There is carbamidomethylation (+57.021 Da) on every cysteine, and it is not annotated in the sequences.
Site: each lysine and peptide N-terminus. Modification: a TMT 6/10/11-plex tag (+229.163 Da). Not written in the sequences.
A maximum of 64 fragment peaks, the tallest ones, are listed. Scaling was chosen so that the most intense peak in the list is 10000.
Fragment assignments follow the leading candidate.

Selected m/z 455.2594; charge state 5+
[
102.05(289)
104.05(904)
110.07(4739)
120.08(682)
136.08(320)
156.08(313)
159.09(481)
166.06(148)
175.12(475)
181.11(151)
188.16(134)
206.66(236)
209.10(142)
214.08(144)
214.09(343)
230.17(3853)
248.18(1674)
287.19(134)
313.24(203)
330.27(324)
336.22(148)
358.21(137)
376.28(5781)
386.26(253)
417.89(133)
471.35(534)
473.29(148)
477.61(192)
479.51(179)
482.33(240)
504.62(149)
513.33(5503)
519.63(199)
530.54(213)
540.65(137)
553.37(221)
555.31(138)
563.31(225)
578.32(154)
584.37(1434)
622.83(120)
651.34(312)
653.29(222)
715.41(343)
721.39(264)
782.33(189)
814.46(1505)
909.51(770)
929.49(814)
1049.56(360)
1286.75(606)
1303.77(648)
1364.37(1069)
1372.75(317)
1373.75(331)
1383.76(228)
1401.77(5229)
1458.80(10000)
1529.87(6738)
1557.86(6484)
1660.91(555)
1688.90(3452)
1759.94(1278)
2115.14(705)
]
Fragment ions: y1 = 376.28 | y2 = 513.33 | y3 = 584.37 | y4 = 715.41 | y4^2 = 358.21 | b5 = 814.46 | b6 = 929.49 | b7 = 1286.75 | b8 = 1401.77 | b9 = 1458.80 | b10 = 1557.86 | b11 = 1688.90 | b12 = 1759.94 | b2-NH3 = 482.33 | b3-NH3 = 553.37 | b8-H2O = 1383.76 | b9-NH3^2 = 721.39 | a10 = 1529.87 | a11 = 1660.91 | internal AH-CO = 181.11 | internal AH = 209.10 | internal DK = 473.29 | immonium E = 102.05 | immonium M = 104.05 | immonium H = 110.07 | whole tag = 230.17
Call: RLAEDDKDGVMAHK
Posterior probability: 99%
Modifications: only the fixed ones
Calculated monoisotopic mass: 2271.2614 Da
Error: -0.3 ppm
Matched intensity: 82%
Neutral mass: 2271.261 Da

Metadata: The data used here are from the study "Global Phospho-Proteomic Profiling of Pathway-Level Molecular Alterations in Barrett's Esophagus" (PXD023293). The sample was taken from Homo sapiens. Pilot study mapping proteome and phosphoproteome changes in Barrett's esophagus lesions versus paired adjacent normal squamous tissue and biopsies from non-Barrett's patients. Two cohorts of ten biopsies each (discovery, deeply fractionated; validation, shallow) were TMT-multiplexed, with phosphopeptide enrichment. Sample conditions: material: esophageal biopsy; multiplexed: Barrett's esophagus, paired adjacent normal and non-Barrett's control biopsies. enzyme=trypsin. Recorded on Q Exactive HF-X. Fragment peaks have been charge-reduced to 1+ wherever their charge could be determined.